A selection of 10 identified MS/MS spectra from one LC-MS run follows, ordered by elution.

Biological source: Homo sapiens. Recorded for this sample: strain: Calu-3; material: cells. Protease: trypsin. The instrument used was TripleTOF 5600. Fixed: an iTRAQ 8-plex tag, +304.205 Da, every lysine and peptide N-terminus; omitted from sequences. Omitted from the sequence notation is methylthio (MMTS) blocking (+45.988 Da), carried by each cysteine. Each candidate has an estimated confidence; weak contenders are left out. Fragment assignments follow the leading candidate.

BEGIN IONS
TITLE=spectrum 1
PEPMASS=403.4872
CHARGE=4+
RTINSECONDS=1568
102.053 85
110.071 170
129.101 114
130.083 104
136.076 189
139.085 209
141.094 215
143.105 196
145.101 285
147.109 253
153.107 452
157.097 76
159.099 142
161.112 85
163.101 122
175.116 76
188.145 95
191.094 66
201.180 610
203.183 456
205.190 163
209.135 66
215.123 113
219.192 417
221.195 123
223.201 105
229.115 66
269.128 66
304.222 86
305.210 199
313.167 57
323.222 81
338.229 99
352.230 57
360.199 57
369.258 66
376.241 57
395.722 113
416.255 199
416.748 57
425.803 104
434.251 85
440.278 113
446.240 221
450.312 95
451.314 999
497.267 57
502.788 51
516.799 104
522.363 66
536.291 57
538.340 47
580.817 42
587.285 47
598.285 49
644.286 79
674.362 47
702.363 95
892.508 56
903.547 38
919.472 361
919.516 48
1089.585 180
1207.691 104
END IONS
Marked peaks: y1 = 451.314; y2 = 522.363; b1 = 434.251; b3++ = 360.199; b4++ = 395.722; b5 = 919.472; b7 = 1089.585; b8++ = 580.817; y7-NH3++ = 502.788; b3-NH3 = 702.363; b7-H2O++ = 536.291; whole tag = 305.210
Top candidate: EREAELGAK, probability 98%

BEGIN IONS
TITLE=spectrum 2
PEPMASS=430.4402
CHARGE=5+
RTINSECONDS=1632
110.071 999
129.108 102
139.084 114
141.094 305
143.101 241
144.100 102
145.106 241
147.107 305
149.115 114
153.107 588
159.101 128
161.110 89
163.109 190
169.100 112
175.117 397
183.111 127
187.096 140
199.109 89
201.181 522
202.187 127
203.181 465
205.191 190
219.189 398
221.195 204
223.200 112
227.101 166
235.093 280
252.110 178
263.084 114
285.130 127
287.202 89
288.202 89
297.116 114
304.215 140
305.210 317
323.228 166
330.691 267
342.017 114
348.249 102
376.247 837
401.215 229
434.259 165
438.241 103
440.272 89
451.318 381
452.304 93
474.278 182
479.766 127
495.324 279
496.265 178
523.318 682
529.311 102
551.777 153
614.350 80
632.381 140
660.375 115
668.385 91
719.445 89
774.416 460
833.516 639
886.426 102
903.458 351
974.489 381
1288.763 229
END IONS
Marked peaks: y1 = 451.318; y2++ = 304.215; y4 = 833.516; y5++ = 474.278; b1 = 376.247; b2 = 523.318; b3 = 660.375; b3++ = 330.691; b4 = 774.416; b5 = 903.458; b6 = 974.489; b7++ = 551.777; y3-NH3 = 719.445; y8-H2O++ = 614.350; b5-NH3 = 886.426; a1 = 348.249; a2 = 495.324; a3 = 632.381; internal-PE-CO = 199.109; internal-PE = 227.101; internal-HN = 252.110; immonium H = 110.071; whole tag = 305.210
Top candidate: AFHNEAQVNPERK, probability 99%

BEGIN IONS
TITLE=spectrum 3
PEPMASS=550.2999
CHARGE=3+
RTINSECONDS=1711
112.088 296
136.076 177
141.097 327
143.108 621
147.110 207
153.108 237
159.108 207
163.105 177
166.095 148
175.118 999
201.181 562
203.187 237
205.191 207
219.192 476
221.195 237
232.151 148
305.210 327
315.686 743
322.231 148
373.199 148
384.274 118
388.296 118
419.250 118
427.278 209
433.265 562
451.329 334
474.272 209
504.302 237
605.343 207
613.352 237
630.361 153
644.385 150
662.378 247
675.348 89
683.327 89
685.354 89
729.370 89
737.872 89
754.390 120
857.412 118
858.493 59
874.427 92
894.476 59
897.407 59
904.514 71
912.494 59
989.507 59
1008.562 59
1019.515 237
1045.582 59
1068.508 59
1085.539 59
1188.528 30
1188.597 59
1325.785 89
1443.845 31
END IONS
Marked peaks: y1 = 175.118; y5 = 630.361; y5++ = 315.686; y6++ = 373.199; y7 = 874.427; b1 = 433.265; b2 = 504.302; b3 = 605.343; b4 = 662.378; b6 = 904.514; b7 = 1019.515; y3-NH3 = 427.278; y5-NH3 = 613.352; y7-NH3 = 857.412; b11-NH3++ = 729.370; whole tag = 305.210
Top candidate: QATGIEDGELRR, probability 99%

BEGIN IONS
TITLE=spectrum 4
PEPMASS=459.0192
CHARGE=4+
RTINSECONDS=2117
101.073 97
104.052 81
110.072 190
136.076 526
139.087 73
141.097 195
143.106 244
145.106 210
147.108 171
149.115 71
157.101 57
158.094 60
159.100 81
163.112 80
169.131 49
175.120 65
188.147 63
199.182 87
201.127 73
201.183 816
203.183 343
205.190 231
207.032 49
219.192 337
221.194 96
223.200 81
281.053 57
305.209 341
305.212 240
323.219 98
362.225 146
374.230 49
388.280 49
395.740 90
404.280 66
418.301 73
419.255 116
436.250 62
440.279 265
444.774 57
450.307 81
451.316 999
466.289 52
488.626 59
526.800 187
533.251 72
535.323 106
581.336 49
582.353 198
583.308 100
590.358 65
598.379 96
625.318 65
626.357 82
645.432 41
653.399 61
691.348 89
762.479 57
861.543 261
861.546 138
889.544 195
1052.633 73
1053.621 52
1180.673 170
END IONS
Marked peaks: y1 = 451.316; y2 = 582.353; y3 = 653.399; b2 = 590.358; b4++ = 395.740; b5 = 889.544; b6++ = 526.800; b7 = 1180.673; b8++ = 626.357; a5 = 861.546; immonium M = 104.052; immonium Y = 136.076; whole tag = 305.212
Top candidate: ERLSVYQAMK, probability 99%

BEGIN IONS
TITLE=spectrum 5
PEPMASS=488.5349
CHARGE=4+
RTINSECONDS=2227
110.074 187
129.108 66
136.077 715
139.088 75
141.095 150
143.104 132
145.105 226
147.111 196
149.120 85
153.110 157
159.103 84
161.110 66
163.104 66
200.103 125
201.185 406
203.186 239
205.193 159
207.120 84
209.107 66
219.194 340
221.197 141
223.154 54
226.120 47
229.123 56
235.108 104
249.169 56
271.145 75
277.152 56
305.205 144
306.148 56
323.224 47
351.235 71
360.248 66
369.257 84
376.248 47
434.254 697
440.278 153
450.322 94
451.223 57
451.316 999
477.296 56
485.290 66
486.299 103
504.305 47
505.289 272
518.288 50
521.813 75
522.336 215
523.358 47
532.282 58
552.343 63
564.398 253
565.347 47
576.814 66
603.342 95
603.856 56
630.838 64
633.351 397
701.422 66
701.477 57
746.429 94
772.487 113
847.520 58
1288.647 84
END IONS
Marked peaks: y1 = 451.316; y2 = 564.398; y3++ = 351.235; y4 = 772.487; y6++ = 486.299; y7++ = 521.813; y8++ = 603.342; b1 = 434.254; b2 = 505.289; b3 = 633.351; b4 = 746.429; a2 = 477.296; internal-AQ = 200.103; internal-YA = 235.108; internal-LY = 277.152; immonium H = 110.074; immonium Y = 136.077
Top candidate: EAQLYAAQAHLK, probability 99%

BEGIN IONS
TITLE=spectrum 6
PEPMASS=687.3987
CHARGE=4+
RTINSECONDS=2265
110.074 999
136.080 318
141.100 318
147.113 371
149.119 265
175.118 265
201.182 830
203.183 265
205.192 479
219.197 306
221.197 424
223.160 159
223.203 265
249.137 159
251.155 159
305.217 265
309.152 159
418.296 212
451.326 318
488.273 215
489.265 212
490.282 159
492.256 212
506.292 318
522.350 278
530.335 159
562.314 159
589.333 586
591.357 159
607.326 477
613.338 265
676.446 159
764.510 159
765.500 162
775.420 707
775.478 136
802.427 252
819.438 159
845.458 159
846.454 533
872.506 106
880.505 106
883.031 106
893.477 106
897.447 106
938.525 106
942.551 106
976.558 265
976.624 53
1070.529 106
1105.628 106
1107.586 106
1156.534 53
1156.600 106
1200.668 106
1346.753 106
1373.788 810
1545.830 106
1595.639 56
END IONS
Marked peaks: y1 = 451.326; y2 = 522.350; y6 = 976.558; b2 = 506.292; b3 = 607.326; b5 = 775.420; b6 = 846.454; b7++ = 492.256; b9++ = 613.338; y11-NH3++ = 942.551; b2-H2O = 488.273; b2-NH3 = 489.265; b3-H2O = 589.333; parent++ = 1373.788; immonium H = 110.074
Top candidate: SNTPAAHLEIKPDELAK, probability 99%

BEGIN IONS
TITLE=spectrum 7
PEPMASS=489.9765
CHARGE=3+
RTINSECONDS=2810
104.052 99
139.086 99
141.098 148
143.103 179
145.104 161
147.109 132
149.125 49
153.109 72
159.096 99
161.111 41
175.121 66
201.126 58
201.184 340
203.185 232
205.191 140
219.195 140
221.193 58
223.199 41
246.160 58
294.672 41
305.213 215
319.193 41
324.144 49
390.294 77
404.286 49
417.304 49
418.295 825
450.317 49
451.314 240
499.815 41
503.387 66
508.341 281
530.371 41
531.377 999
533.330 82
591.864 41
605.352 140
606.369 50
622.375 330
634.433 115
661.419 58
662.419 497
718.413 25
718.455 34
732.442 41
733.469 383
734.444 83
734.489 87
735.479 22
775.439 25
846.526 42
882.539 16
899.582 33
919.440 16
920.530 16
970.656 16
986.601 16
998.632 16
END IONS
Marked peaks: y1 = 451.314; y2 = 508.341; y3 = 622.375; y4 = 735.479; b1 = 418.295; b2 = 531.377; b3 = 662.419; b4 = 733.469; b5 = 846.526; y2-NH3++ = 246.160; y3-NH3 = 605.352; y6-NH3 = 920.530; a1 = 390.294; a2 = 503.387; a3 = 634.433; immonium M = 104.052; whole tag = 305.213
Top candidate: ILMAINGK, probability 99%

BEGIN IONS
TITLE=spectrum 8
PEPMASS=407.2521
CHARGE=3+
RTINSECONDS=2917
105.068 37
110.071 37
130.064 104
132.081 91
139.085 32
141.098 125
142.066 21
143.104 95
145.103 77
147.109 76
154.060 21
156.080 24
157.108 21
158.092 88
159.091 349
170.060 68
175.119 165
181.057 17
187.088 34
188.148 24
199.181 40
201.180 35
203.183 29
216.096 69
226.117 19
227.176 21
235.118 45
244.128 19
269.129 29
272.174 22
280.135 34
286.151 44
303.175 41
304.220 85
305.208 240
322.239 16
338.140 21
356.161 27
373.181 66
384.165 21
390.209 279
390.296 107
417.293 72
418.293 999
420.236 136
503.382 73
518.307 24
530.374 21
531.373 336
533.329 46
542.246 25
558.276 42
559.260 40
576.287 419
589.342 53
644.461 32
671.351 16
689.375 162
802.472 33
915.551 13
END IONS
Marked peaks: y1 = 175.119; y2 = 303.175; y3 = 390.209; y4 = 576.287; y5 = 689.375; y6 = 802.472; b1 = 418.293; b2 = 531.373; b3 = 644.461; y1-H2O = 157.108; y1-NH3 = 158.092; y2-NH3 = 286.151; y3-NH3 = 373.181; y4-H2O = 558.276; y4-NH3 = 559.260; y4-NH3++ = 280.135; y5-H2O = 671.351; a1 = 390.296; a2 = 503.382; internal-LL-CO = 199.181; internal-SQ = 216.096; internal-LL = 227.176; immonium W = 159.091
Top candidate: LLLWSQR, probability 99%

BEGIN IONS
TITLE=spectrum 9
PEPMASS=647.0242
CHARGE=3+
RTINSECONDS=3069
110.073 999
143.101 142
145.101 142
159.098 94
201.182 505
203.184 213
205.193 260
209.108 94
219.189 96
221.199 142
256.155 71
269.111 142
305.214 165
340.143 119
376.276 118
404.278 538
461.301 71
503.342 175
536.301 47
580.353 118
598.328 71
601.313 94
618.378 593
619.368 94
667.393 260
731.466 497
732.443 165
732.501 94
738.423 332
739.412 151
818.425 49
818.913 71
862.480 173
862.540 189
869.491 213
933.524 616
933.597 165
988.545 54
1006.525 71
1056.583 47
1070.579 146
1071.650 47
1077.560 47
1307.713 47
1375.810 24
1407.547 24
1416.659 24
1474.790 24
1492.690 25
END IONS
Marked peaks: y2 = 580.353; y3 = 667.393; y4 = 738.423; y6 = 1006.525; y7 = 1077.560; b1 = 404.278; b2 = 503.342; b3 = 618.378; b4 = 731.466; b5 = 862.480; b6 = 933.524; b7 = 1070.579; b8++ = 601.313; a1 = 376.276; internal-MAH = 340.143; immonium H = 110.073
Top candidate: VVDLMAHMASKE, probability 99%

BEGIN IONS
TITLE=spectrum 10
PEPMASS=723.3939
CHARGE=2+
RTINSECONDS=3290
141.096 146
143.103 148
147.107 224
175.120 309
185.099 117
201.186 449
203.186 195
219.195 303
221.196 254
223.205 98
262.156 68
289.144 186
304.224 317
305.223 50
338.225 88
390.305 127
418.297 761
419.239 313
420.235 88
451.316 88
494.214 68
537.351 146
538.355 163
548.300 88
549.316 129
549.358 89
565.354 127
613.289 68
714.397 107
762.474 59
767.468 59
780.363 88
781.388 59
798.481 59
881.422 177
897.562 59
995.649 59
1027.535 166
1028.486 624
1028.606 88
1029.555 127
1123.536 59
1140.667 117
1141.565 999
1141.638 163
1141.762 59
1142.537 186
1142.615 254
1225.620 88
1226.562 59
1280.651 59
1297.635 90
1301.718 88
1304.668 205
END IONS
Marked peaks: y1 = 175.120; y3 = 419.239; y6 = 780.363; y7 = 881.422; y8 = 1028.486; b1 = 418.297; b2 = 565.354; b4 = 767.468; b6 = 1027.535; a1 = 390.305; parent-H2O++ = 714.397
Top candidate: LFTTMELMR, probability 99%